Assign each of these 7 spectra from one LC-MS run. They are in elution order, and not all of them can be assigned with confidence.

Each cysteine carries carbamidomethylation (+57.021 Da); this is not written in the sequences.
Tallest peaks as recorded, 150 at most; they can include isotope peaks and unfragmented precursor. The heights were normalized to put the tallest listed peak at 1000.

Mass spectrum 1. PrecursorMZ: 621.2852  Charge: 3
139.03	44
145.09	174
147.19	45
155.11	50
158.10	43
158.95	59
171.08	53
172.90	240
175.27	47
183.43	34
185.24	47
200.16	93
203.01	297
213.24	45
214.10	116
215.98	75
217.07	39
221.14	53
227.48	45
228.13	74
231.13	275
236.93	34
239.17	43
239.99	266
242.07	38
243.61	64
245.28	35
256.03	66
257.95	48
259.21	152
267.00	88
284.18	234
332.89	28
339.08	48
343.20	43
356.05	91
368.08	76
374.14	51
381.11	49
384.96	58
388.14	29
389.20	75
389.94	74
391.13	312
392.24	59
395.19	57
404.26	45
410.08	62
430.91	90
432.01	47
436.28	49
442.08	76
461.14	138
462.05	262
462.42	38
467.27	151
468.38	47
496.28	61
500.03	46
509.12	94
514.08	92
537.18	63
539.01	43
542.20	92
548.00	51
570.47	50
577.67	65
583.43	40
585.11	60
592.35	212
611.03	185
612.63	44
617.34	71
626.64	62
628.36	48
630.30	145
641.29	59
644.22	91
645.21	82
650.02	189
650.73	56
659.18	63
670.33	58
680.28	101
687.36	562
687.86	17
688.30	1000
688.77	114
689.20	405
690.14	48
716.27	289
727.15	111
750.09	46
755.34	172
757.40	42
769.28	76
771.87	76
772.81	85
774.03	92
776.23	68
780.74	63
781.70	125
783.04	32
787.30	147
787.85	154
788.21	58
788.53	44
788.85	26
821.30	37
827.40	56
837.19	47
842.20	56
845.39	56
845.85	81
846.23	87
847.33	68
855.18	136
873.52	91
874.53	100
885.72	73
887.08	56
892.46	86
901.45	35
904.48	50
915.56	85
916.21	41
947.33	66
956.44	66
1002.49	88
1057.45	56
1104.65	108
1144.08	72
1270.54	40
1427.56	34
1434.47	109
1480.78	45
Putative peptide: ATEEDGSEQKVPEATN(deam)R, probability 90%
Interpreted peaks:
145.09: a(2)
172.90: b(2)
284.18: b(3)-H2O
391.13: y(3)
392.24: y(3) isotope
430.91: b(4)
462.05: y(4)
585.11: b(6)-H2O
630.30: y(11)^2
688.30: y(6)
716.27: y(13)^2
769.28: y(7)-H2O
780.74: y(14)^2
787.30: y(7)
845.85: y(15)^2
915.56: y(8)
947.33: b(9)

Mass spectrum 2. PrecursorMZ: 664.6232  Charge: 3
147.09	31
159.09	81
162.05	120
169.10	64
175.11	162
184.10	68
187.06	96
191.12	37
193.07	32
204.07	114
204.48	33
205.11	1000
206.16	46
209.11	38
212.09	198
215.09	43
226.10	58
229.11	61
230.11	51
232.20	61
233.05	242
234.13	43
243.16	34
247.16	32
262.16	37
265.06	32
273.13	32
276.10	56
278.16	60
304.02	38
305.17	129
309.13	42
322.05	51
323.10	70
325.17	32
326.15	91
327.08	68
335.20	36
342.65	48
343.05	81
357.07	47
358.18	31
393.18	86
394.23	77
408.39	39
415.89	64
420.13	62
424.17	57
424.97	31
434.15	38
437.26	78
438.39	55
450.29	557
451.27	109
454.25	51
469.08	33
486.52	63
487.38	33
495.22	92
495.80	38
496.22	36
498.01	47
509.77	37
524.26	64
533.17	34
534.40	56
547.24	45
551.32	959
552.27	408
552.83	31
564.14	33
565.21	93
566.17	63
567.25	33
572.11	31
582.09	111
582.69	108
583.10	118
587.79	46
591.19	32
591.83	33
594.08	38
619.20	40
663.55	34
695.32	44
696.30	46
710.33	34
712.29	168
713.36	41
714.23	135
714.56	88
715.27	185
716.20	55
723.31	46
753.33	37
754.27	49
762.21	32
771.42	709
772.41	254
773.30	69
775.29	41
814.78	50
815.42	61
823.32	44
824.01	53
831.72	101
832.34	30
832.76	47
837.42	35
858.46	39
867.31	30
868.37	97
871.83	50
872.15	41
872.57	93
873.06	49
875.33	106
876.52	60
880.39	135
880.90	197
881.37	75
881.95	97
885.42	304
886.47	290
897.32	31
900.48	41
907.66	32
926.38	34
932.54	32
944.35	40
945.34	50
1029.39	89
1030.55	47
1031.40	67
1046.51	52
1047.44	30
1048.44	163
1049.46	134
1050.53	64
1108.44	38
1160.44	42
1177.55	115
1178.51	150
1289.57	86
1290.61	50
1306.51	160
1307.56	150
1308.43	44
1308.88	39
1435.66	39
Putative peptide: CAPNNKEEYN(deam)GYTGAFR, probability 65%; else CAPNN(deam)KEEYNGYTGAFR, probability 15%; else CAPN(deam)NKEEYNGYTGAFR, probability 5%
Interpreted peaks, taking the likeliest candidate:
175.11: y(1)
204.07: a(2)
305.17: y(2)-NH3
343.05: b(6)^2
393.18: y(3)
450.29: y(4)
451.27: y(4) isotope
551.32: y(5)
552.27: y(5) isotope
696.30: y(6)-H2O
712.29: b(12)-H2O^2
714.23: y(6)
753.33: y(7)-H2O
771.42: y(7)
772.41: y(7) isotope
832.34: y(14)^2
868.37: y(8)-H2O
880.90: y(15)^2
1178.51: y(10)
1289.57: y(11)-H2O
1290.61: y(11)-H2O isotope
1435.66: y(12)

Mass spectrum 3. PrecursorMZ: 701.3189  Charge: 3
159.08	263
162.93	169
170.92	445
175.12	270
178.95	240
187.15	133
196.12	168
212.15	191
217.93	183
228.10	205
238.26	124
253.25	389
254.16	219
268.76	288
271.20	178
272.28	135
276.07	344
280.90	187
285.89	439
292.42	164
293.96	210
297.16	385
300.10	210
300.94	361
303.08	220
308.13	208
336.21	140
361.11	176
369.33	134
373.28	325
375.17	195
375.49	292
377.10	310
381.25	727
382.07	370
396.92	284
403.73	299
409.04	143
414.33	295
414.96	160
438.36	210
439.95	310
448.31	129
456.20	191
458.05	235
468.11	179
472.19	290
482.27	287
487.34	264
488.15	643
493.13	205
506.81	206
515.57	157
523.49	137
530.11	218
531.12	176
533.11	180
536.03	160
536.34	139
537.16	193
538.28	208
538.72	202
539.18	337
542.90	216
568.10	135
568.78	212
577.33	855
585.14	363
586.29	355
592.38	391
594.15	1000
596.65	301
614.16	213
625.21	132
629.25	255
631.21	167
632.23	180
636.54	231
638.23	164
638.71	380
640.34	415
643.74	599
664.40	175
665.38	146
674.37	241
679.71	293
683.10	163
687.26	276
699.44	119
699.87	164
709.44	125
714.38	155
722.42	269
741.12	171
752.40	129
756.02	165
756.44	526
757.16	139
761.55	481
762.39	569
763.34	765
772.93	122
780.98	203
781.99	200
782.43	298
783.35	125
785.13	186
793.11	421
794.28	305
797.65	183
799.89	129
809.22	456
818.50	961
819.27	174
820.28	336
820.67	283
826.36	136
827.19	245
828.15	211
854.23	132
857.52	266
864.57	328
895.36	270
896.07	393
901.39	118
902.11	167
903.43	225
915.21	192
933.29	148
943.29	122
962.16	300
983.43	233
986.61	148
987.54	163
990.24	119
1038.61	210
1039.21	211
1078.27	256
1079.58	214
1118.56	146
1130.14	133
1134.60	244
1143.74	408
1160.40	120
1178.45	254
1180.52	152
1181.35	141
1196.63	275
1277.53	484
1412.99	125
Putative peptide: NPSDN(deam)GIGAPTSGDGPAGPYTR, probability 70%; else N(deam)PSDNGIGAPTSGDGPAGPYTR, probability 15%
Interpreted peaks, taking the likeliest candidate:
175.12: y(1)
212.15: b(2)
271.20: a(3)
276.07: y(2)
381.25: y(7)^2
414.33: b(4)
536.34: y(4)
539.18: y(11)^2
638.71: y(13)^2
664.40: y(6)
756.44: b(8)
761.55: y(7)
818.50: y(8)

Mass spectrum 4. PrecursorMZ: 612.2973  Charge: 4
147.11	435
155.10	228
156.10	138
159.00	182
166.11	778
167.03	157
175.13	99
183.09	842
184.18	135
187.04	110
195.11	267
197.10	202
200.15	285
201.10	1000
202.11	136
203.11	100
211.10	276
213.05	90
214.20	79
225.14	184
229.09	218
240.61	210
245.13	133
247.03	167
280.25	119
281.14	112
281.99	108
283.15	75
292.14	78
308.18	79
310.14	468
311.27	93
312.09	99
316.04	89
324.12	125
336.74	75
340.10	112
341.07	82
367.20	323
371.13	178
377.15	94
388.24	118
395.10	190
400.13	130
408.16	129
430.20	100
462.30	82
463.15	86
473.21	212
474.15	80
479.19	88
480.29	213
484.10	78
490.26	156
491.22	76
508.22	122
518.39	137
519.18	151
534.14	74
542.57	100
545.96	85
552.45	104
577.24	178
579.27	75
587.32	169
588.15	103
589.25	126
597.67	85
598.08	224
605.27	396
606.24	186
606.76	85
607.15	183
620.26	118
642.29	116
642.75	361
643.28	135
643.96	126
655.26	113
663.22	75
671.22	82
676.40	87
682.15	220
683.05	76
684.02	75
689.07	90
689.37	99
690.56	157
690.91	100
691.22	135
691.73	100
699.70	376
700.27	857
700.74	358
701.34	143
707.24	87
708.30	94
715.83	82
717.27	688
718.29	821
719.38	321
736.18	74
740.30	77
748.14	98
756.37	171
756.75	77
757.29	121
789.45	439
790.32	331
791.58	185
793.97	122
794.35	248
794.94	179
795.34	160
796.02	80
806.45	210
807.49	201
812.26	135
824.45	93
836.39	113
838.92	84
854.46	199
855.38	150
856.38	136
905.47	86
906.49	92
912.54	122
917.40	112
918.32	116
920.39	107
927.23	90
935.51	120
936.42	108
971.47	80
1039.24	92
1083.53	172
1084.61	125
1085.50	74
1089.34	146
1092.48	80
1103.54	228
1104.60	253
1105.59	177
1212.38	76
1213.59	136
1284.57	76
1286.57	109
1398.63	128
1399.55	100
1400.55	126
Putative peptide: EVLGHSIAQLNAEN(deam)DHPFYYK, probability 90%
Interpreted peaks:
147.11: y(1)
201.10: a(2)
211.10: b(2)-H2O
229.09: b(2)
292.14: y(2)-H2O
310.14: y(2)
473.21: y(3)
474.15: y(3) isotope
605.27: b(6)-H2O
606.24: b(6)-H2O isotope
620.26: y(4)
642.75: y(10)^2
682.15: b(13)^2
700.27: y(11)^2
717.27: y(5)
718.29: b(7)-H2O
719.38: b(7)-H2O isotope
736.18: b(7)
740.30: y(19)^3
756.37: y(12)^2
789.45: b(8)-H2O
836.39: y(6)-H2O
854.46: y(6)
912.54: y(15)^2
935.51: b(9)
1213.59: y(9)
1284.57: y(10)
1398.63: y(11)
1399.55: y(11) isotope

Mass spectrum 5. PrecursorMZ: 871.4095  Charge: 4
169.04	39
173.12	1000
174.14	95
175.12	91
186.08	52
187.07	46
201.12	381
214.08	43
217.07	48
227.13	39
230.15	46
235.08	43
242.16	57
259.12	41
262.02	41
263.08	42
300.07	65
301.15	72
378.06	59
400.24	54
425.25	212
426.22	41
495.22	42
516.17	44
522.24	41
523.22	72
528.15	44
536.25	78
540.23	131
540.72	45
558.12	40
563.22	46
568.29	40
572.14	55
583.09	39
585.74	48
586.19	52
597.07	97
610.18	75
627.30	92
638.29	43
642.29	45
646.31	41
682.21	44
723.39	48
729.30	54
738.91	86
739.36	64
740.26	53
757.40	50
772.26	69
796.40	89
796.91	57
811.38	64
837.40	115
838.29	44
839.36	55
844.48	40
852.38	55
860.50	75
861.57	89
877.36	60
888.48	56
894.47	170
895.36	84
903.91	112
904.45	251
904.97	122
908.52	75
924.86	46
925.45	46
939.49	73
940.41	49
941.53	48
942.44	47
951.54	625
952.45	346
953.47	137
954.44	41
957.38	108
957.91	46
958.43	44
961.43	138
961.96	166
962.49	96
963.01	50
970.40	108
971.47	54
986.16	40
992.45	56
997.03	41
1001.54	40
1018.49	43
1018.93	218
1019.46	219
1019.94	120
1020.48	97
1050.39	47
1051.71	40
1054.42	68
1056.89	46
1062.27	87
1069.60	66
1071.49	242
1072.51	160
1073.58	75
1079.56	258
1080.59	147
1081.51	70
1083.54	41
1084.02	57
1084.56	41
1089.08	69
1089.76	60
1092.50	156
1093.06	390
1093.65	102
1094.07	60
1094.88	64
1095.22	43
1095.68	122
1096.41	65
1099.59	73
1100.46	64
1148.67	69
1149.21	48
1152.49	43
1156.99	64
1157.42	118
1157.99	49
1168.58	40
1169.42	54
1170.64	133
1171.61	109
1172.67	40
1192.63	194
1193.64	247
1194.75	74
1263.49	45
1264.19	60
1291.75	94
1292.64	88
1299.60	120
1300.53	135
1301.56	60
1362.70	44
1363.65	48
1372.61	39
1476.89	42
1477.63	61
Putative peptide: SIVNN(deam)GHSFNVEFDDSQDNAVLKGGPLSDSYR, probability 80%; else SIVN(deam)NGHSFNVEFDDSQDNAVLKGGPLSDSYR, probability 15%
Interpreted peaks, taking the likeliest candidate:
173.12: a(2)
175.12: y(1)
201.12: b(2)
425.25: y(3)
426.22: y(3) isotope
522.24: y(4)-H2O
523.22: y(4)-NH3
540.23: y(4)
597.07: y(11)^2 or y(17)-H2O^3
627.30: y(5)
723.39: b(7)
738.91: y(14)^2
796.40: y(15)^2
837.40: y(7)
838.29: y(7) isotope
860.50: y(16)^2
894.47: y(8)
895.36: y(8) isotope
904.45: y(17)^2
939.49: b(9)-H2O
951.54: y(9)
952.45: y(9) isotope
957.38: b(9)
961.96: y(18)^2
1019.46: y(19)^2
1054.42: b(10)-NH3
1071.49: b(10)
1072.51: b(10) isotope
1079.56: y(10)
1080.59: y(10) isotope
1092.50: y(20)^2
1157.42: y(21)^2
1170.64: b(11)
1171.61: b(11) isotope
1192.63: y(11)
1193.64: b(22)-H2O^2
1291.75: y(12)
1292.64: y(12) isotope
1299.60: b(12)
1362.70: y(13)
1476.89: y(14)

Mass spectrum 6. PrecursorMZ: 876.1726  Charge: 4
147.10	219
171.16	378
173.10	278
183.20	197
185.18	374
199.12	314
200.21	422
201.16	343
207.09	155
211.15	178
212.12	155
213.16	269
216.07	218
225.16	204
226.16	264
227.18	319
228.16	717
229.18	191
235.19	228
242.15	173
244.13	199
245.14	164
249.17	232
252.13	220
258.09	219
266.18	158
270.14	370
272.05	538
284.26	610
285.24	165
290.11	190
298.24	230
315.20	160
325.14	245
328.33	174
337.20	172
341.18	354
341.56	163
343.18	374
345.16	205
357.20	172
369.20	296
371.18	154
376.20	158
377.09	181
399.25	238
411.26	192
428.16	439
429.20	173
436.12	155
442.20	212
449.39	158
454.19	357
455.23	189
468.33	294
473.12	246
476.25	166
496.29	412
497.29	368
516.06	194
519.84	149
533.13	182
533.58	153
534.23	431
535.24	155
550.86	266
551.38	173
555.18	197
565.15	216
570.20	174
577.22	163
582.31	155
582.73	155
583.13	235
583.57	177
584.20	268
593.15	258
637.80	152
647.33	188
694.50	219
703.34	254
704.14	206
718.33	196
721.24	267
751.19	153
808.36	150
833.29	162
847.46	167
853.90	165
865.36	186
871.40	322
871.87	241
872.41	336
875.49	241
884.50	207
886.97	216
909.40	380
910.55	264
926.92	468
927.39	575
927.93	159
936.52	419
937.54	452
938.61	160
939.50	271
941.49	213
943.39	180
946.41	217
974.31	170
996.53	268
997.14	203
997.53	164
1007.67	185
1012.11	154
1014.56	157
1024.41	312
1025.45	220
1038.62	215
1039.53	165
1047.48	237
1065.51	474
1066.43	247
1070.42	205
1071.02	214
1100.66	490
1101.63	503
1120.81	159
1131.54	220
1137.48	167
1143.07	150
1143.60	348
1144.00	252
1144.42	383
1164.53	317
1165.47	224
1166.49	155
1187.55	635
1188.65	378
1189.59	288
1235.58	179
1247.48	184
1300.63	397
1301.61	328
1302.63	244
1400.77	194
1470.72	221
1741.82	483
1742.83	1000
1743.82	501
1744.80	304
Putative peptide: ECVGFGASQEVVVGLVQPSSAVLYDYYSPDHK isolated at M+1, probability 98%
Interpreted peaks:
147.10: y(1)
200.21: y(3)^2
266.18: y(2)-H2O
284.26: y(2)
290.11: b(2)
371.18: b(3)-H2O
399.25: y(3)
428.16: b(4)-H2O
429.20: b(4)-H2O isotope
496.29: y(4)
703.34: b(7)-H2O
808.36: b(8)
909.40: y(7)
910.55: y(7) isotope
936.52: b(9)
1024.41: y(8)
1025.45: y(8) isotope
1047.48: b(10)-H2O
1065.51: b(10)
1066.43: b(10) isotope
1164.53: b(11)
1165.47: b(11) isotope
1187.55: y(9)
1188.65: y(9) isotope
1235.58: a(12)
1300.63: y(10)
1301.61: y(10) isotope
1470.72: y(12)
1741.82: y(15)

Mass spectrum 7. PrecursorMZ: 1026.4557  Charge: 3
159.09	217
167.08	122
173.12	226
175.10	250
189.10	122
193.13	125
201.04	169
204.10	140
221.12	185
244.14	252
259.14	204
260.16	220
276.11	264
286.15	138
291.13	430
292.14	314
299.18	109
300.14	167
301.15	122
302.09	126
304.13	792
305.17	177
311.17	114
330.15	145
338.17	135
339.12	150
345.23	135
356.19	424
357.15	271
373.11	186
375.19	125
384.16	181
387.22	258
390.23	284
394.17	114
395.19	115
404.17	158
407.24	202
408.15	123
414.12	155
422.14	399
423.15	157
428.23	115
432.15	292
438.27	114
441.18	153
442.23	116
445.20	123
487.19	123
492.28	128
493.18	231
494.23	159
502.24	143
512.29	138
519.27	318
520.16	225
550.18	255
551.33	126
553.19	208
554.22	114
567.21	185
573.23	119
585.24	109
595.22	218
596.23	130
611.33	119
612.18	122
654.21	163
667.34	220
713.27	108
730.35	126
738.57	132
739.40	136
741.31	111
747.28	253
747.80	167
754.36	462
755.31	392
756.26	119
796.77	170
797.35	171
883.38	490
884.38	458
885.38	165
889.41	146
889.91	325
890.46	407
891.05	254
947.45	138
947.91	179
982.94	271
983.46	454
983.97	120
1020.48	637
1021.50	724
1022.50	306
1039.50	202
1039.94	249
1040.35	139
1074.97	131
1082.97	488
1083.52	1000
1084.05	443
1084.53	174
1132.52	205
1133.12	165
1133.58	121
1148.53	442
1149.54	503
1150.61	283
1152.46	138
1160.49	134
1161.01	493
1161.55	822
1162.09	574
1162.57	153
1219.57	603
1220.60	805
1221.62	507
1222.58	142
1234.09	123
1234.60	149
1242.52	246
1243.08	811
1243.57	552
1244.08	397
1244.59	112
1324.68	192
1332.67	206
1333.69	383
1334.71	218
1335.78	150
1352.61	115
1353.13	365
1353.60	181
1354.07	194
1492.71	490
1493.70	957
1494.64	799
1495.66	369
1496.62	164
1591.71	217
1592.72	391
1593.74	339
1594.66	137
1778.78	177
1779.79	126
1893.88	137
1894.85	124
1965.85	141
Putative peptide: NGMAGYYGVSLADWVCLAQ(deam)HESNYNTR, probability 40%; else NGMAGYYGVSLADWVCLAQHESN(deam)YNTR, probability 35%; else N(deam)GMAGYYGVSLADWVCLAQHESNYNTR, probability 5%
Interpreted peaks, taking the likeliest candidate:
159.09: imm W
175.10: y(1)
259.14: y(2)-NH3
276.11: y(2)
286.15: b(3)-NH3
356.19: b(4)-H2O
390.23: y(3)
553.19: y(4)
667.34: y(5)
754.36: y(6)
797.35: b(8)-NH3 or y(13)^2
883.38: y(7)
889.91: y(14)^2
947.91: y(15)^2
982.94: y(16)^2
1020.48: y(8)
1039.50: y(17)^2
1082.97: y(18)^2
1132.52: y(19)^2 or y(9)-NH3
1149.54: y(9)
1150.61: y(9) isotope
1161.01: y(20)^2
1220.60: y(10)
1221.62: y(10) isotope
1242.52: y(21)^2
1333.69: y(11)
1334.71: y(11) isotope
1352.61: y(23)^2
1493.70: y(12)
1494.64: y(12) isotope
1592.72: y(13)
1593.74: y(13) isotope
1778.78: y(14)
1779.79: y(14) isotope
1893.88: y(15)
1894.85: y(15) isotope

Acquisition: The sample was sourced from Mus musculus. Enzyme: trypsin. Expect fragment mass errors of up to 0.5 m/z.